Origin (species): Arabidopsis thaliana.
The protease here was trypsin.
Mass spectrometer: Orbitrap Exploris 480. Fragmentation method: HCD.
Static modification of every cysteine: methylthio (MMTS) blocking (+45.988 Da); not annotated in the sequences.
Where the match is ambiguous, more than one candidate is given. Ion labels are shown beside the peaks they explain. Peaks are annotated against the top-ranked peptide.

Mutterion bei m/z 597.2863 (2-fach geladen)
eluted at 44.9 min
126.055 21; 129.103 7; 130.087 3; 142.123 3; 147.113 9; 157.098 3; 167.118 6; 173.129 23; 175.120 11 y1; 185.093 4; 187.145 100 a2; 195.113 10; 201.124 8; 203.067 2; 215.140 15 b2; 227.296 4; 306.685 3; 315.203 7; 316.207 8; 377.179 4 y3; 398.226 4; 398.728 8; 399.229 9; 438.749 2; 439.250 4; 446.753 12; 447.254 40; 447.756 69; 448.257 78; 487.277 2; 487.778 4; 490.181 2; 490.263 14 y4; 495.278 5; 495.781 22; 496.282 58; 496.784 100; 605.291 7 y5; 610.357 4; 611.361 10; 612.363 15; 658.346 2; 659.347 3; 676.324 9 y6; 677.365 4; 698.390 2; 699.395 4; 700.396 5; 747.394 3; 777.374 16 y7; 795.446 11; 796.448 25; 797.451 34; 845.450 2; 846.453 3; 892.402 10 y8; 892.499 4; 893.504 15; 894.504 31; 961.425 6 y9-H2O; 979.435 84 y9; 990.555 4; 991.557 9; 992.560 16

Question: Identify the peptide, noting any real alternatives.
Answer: TISDTADISDR, 99%